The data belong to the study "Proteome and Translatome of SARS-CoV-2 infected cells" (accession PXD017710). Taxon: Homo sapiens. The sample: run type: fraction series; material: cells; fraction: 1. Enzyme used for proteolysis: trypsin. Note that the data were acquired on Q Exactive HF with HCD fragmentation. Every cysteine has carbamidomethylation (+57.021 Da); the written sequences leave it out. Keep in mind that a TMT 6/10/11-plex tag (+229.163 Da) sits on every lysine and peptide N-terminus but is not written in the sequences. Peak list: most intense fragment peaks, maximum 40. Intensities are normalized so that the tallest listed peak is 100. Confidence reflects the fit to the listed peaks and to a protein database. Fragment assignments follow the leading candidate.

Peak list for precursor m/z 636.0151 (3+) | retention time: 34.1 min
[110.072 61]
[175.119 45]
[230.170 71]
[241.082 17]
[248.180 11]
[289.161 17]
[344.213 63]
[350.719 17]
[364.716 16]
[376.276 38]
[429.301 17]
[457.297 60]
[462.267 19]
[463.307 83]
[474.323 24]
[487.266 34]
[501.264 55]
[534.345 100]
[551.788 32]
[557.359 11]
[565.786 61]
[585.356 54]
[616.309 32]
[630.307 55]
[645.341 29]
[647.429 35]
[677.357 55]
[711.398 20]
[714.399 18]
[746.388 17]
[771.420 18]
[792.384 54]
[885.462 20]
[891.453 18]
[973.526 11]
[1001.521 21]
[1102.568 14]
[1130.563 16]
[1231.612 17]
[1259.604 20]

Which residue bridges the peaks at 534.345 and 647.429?
Subtraction gives 113.084, which matches the residue mass of leucine or isoleucine (L/I) (113.084).

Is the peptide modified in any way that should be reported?
The answer is no.

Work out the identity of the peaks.
376.276 y1+; 463.307 y2+; 534.345 y3+; 647.429 y4+; 364.716 b4++; 1001.521 b7+; 501.264 b7++; 1130.563 b8+; 565.786 b8++; 1259.604 b9+; 630.307 b9++; 711.398 b4-NH3+; 973.526 a7+; 1102.568 a8+; 1231.612 a9+; 230.170 intact tag

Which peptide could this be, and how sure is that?
RNVESGEEELASK, 0.99

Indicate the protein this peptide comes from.
Serine/threonine-protein phosphatase PGAM5, mitochondrial (PGAM5, Q96HS1), residues 76 to 88.